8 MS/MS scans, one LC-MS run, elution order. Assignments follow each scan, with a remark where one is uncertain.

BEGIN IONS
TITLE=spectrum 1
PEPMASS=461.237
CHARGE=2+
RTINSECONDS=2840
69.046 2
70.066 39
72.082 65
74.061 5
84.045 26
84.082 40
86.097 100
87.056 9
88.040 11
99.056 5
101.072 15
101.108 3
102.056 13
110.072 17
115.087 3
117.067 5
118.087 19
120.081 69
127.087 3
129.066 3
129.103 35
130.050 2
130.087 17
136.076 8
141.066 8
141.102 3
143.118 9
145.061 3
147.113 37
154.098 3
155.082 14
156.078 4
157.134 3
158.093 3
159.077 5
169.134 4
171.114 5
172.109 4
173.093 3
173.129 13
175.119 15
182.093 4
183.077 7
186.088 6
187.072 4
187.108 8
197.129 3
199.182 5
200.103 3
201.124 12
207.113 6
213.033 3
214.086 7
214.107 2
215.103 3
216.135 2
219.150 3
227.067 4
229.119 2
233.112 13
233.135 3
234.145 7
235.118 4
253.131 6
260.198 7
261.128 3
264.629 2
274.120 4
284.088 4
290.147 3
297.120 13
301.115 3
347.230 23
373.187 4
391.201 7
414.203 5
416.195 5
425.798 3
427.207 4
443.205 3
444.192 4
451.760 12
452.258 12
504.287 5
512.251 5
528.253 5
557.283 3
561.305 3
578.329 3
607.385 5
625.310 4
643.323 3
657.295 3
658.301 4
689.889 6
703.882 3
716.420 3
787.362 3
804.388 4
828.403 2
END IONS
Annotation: y1 +V at 118.087 | y2 +D at 233.112 | b3 +KFD at 391.201 | b4 +L at 504.287 | b5 +G at 561.305 | b7 +QD at 804.388 | y2-H2O at 215.103 | b3-H2O at 373.187 | b7-NH3 at 787.362 | a1 at 101.108 | internal-GQD at 301.115 | internal-DLGQ at 414.203 | imm(V) at 72.082 | imm(Q-NH3) at 84.045 | imm(K-NH3) at 84.082 | imm(L/I) at 86.097 | imm(D) at 88.040 | imm(Q) at 101.072 | imm(F) at 120.081
Putative peptide: KFDLGQDV (prob. 55%)
Measured neutral mass: 920.459 Da

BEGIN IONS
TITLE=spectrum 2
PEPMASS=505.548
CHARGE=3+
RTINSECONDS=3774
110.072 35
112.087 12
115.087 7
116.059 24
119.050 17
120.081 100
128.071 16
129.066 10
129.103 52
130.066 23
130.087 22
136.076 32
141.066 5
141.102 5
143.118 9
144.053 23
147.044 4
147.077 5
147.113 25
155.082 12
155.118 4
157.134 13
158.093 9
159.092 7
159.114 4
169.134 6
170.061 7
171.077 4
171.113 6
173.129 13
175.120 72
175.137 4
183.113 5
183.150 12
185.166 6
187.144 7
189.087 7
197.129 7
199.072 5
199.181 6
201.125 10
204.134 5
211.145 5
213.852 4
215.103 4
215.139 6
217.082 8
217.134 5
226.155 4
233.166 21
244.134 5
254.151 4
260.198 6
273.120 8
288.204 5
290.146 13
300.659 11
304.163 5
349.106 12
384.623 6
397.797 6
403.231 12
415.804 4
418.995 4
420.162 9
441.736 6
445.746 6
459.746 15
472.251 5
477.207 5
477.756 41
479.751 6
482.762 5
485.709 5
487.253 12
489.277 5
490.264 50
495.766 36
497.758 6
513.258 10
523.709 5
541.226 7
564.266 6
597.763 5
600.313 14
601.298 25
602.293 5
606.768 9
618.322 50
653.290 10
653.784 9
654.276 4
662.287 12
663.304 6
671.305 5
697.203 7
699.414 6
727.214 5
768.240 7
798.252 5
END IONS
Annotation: y1 +R at 175.120 | y2 +D at 290.146 | y3 +L at 403.231 | y4 +S at 490.264 | y5 +Q at 618.322 | b6 at 727.214 | b7 +A at 798.252 | y1-NH3 at 158.093 | y2-NH3 at 273.120 | y4-H2O at 472.251 | y5-H2O at 600.313 | y5-NH3 at 601.298 | y5-H2O 2+ at 300.659 | a2 at 147.077 | imm(R-NH3) at 112.087
Putative peptide: SSEIEQAVQSLDR with an iron(III) ion in place of three protons (+52.911 Da) (unlocalised) (prob. 90%)
Protein's organism: Homo sapiens
Measured neutral mass: 1513.622 Da

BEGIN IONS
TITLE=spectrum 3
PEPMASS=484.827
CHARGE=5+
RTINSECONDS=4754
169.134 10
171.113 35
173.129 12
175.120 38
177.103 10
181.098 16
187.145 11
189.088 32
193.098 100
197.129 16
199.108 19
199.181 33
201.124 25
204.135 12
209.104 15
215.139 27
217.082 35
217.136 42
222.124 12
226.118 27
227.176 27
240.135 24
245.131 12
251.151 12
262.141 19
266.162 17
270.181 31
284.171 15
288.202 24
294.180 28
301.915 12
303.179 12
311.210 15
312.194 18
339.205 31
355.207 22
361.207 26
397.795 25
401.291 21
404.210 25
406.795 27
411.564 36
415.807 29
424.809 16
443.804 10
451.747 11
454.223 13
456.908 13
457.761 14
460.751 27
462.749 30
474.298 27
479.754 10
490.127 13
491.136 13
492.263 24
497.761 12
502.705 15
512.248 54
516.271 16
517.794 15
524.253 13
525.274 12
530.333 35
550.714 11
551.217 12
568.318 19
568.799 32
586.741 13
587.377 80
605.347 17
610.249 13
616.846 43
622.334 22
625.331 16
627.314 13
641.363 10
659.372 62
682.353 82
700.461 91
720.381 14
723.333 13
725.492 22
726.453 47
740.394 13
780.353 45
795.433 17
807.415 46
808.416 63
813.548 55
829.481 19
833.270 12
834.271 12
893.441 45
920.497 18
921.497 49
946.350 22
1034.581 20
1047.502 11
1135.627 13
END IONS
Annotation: y2 +HK at 284.171 | y3 +A at 355.207 | y4 +H at 492.263 | y5 +L at 605.347 | y5 2+ at 303.179 | y6 +D at 720.381 | y7 +S at 807.415 | y7 2+ at 404.210 | y8 +L at 920.497 | y8 2+ at 460.751 | y9 2+ +E at 525.274 | y10 2+ +S at 568.799 | y11 2+ +L at 625.331 | b2 +AV at 171.113 | b4 +E[Cation:Fe]H at 490.127 | b7 +LDD at 833.270 | b8 +L at 946.350 | b10 2+ +PG at 550.714 | y2-H2O at 266.162 | y8-H2O 2+ at 451.747 | y9-H2O 2+ at 516.271 | b10 2+ isotope at 551.217 | b7 isotope at 834.271
Putative peptide: AVEHLDDLPGALSELSDLHAHK plus an iron(III) ion in place of three protons (+52.911 Da), site not determined (prob. 90%)
Protein's organism: Bos taurus
Measured neutral mass: 2419.099 Da

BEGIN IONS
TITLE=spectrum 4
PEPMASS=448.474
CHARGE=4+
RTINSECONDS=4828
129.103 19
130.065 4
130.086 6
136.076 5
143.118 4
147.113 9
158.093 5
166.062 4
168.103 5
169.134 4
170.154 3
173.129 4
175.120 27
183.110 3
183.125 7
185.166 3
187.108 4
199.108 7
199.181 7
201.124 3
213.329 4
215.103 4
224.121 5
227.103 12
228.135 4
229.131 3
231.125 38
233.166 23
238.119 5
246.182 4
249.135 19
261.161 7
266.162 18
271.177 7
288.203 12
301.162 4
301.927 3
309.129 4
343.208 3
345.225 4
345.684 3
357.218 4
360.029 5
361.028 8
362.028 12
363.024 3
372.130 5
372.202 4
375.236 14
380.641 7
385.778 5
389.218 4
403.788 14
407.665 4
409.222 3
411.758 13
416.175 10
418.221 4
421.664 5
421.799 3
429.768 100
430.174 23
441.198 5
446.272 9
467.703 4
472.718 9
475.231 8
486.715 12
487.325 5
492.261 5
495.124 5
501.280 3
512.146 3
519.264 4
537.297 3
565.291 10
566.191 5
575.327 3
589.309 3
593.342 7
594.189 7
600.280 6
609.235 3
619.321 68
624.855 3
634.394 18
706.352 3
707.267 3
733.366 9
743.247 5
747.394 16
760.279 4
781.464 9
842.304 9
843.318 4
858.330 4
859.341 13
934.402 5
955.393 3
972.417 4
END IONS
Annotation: y1 +R at 175.120 | y2 +L at 288.203 | y3 +S at 375.236 | y4 +A at 446.272 | y5 +F at 593.342 | b2 +KH at 266.162 | b4 +PE at 492.261 | b7 +VD[Cation:Fe]V at 858.330 | y1-NH3 at 158.093 | y2-NH3 at 271.177 | y5-H2O at 575.327 | y6-NH3 2+ at 345.684 | b2-NH3 at 249.135 | b4-NH3 at 475.231 | b4-NH3 2+ at 238.119
Putative peptide: KHPEVDVLINFASLR with an iron(III) ion in place of three protons (+52.911 Da); the site is not settled (prob. 90%)
Protein's organism: Homo sapiens
Measured neutral mass: 1789.867 Da

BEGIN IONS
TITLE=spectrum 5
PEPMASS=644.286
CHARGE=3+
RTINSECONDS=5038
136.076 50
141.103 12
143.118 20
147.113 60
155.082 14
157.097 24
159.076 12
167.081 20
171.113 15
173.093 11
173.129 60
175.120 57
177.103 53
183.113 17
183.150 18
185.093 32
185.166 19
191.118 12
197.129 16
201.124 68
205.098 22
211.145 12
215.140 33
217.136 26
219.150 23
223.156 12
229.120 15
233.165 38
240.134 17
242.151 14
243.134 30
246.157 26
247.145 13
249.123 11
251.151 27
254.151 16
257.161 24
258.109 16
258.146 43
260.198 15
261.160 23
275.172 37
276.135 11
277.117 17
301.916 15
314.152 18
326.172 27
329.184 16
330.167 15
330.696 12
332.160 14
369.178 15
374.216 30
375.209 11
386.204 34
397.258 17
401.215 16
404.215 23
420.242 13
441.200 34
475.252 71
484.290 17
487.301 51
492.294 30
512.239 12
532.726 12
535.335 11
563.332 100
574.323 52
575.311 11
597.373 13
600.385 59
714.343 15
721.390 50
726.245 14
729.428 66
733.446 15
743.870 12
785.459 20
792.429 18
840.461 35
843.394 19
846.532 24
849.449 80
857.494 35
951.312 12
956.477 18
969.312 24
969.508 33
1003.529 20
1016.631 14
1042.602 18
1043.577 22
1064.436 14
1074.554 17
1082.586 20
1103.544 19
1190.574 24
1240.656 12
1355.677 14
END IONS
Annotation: y1 +K at 147.113 | y2 +Q at 275.172 | y3 +E at 404.215 | y4 +A at 475.252 | y5 +V at 574.323 | y6 +F at 721.390 | y7 +A at 792.429 | y8 +G at 849.449 | b2 +EF at 277.117 | b8 at 969.312 | y2-H2O at 257.161 | y2-NH3 at 258.146 | y3-H2O at 386.204 | b8-H2O at 951.312 | a2 at 249.123 | internal-IGA at 242.151 | internal-GAF at 276.135
Putative peptide: EFLPEGQDIGAFVAEQK and an iron(III) ion in place of three protons (+52.911 Da), position not fixed by the fragments (prob. 90%)
Protein's organism: Homo sapiens
Measured neutral mass: 1929.836 Da

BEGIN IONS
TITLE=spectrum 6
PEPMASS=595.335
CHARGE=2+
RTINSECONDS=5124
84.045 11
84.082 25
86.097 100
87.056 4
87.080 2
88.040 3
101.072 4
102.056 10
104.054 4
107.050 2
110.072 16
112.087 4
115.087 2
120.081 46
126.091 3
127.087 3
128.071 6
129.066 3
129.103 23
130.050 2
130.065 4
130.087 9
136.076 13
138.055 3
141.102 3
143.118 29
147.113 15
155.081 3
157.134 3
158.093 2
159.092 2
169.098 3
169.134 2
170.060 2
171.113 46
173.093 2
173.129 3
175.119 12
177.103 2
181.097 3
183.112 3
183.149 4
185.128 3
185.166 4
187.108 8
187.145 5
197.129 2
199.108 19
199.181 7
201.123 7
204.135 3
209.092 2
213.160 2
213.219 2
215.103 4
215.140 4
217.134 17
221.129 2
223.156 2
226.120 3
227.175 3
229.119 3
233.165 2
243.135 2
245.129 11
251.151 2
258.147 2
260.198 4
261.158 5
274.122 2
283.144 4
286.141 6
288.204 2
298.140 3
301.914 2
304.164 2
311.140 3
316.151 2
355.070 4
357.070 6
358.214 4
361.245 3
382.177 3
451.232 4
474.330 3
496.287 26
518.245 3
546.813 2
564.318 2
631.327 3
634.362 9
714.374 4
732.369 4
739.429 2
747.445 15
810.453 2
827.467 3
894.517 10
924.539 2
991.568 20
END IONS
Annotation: y1 +K at 147.113 | y2 +L at 260.198 | y3 +T at 361.245 | y4 +L at 474.330 | y5 +C[Carbamidomethyl] at 634.362 | y6 +L at 747.445 | y7 +F at 894.517 | y8 +P at 991.568 | y8 2+ at 496.287 | y9 2+ +T at 546.813 | b2 +PT at 199.108 | y1-H2O at 129.103 | y1-NH3 at 130.087 | b2-H2O at 181.097 | a2 at 171.113 | internal-LT-CO at 187.145 | internal-LT-H2O at 197.129 | internal-LT at 215.140 | internal-PF-CO at 217.134 | internal-FL-CO at 233.165 | internal-PF at 245.129 | internal-FL at 261.158 | internal-LC[Carbamidomethyl] at 274.122 | internal-PFL at 358.214 | internal-PFLC[Carbamidomethyl] at 518.245 | internal-PFLC[Carbamidomethyl]L at 631.327 | imm(K-NH3) at 84.082 | imm(L/I) at 86.097 | imm(F) at 120.081
Putative peptide: PTPFLC[Carbamidomethyl]LTLK (prob. 99%)
Share of listed intensity explained: 60%
Protein's organism: Homo sapiens
Measured neutral mass: 1188.655 Da
Stretches of unproven order: none

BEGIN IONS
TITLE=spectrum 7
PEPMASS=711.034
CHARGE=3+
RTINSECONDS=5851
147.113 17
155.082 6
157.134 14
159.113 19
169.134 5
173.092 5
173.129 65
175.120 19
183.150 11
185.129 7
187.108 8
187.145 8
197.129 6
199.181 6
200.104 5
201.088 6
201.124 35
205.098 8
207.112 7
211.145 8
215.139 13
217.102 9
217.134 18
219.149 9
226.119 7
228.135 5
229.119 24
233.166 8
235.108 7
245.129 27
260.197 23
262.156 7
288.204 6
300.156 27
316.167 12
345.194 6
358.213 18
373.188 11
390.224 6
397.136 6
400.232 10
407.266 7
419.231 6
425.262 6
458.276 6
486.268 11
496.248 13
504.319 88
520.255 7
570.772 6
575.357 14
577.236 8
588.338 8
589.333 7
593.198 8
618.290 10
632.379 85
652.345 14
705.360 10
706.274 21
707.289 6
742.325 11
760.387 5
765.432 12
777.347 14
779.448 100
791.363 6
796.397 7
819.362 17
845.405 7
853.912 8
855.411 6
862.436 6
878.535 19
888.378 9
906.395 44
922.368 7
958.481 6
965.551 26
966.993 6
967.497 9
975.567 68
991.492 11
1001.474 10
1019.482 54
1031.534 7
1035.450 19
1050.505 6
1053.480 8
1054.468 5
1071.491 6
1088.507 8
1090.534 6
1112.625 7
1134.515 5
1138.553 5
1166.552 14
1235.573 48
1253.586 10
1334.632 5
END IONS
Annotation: y1 +K at 147.113 | y2 +L at 260.197 | y3 +F at 407.266 | y4 +P at 504.319 | y5 +A at 575.357 | y6 +G at 632.379 | y7 +F at 779.448 | y7 2+ at 390.224 | y9 +SV at 965.551 | y10 +F at 1112.625 | b2 +TV at 201.124 | b8 at 777.347 | b9 +E at 906.395 | b10 +L at 1019.482 | b11 +F at 1166.552 | b12 +S at 1253.586 | b10-H2O at 1001.474 | b12-H2O at 1235.573 | b12-H2O 2+ at 618.290 | b13-H2O at 1334.632 | b17-H2O 2+ at 853.912 | a2 at 173.129 | a10 at 991.492 | a11 at 1138.553 | prec-NH3 3+ at 705.360 | internal-SV-CO at 159.113 | internal-SV at 187.108 | internal-FG at 205.098 | internal-FS-CO at 207.112 | internal-PF-CO at 217.134 | internal-GAP at 226.119 | internal-FS at 235.108 | internal-PF at 245.129 | internal-APF at 316.167 | internal-PFL at 358.213 | internal-FGAP at 373.188
Putative peptide: TVIGD[Dehydrated]HGDELFSVFGAPFLK (prob. 40%); else TVIGDHGD[Dehydrated]ELFSVFGAPFLK (prob. 40%)
The doubt is over which residue is modified.
Protein's organism: Homo sapiens
Measured neutral mass: 2130.080 Da

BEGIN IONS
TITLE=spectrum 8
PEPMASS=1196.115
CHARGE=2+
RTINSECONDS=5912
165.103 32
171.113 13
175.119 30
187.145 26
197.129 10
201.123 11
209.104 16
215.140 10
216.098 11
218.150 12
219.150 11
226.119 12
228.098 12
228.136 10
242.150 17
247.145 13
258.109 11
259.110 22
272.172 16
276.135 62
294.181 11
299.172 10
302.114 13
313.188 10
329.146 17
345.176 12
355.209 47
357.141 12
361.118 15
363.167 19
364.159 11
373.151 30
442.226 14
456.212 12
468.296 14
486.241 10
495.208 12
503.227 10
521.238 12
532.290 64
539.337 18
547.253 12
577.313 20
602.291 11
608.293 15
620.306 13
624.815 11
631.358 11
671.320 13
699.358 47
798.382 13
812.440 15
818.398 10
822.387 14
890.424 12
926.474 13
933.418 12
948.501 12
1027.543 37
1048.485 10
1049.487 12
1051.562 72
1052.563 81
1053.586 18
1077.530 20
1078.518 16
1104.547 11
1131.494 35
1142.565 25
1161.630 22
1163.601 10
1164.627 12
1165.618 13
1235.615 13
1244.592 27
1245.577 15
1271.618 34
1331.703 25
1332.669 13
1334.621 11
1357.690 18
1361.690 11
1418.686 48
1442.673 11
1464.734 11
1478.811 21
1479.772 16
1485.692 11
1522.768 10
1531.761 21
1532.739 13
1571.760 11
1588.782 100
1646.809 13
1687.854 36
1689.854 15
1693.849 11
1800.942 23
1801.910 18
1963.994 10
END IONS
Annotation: y2 +AK at 218.150 | y3 +H at 355.209 | y4 +I at 468.296 | y5 +A at 539.337 | y6 +C[Carbamidomethyl] at 699.358 | y7 +L at 812.440 | y8 +N at 926.474 | y9 +T at 1027.543 | y10 +D at 1142.565 | y11 +E at 1271.618 | y12 +F at 1418.686 | y13 +L at 1531.761 | y14 +G at 1588.782 | y15 +V at 1687.854 | y16 +L at 1800.942 | y17 +Y at 1963.994 | y2-NH3 at 201.123 | y14-NH3 at 1571.760 | b19-H2O 2+ at 1078.518
Putative peptide: AREAYLVGLFEDTNLC[Carbamidomethyl]AIHAK (prob. 99%)
Share of listed intensity explained: 28%
Protein's organism: Homo sapiens
Measured neutral mass: 2390.215 Da
Cleavage: one end was not made by the enzyme
Stretches of unproven order: A1-A4, A20-K21

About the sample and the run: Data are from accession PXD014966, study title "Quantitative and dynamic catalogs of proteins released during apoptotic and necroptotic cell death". Source organism: Homo sapiens. The study maps proteins released by human myeloid cells undergoing TNF-induced apoptosis or necroptosis using label-free proteomics in time-course experiments. These runs are total proteomes of cells treated with vehicle, a caspase inhibitor, or TNF plus a SMAC mimetic for 1 to 7 hours. The sample: treatment: vehicle (DMSO); time: 7 h; method: label-free. Digestion of the proteins employed trypsin. Fragmentation was carried out by HCD.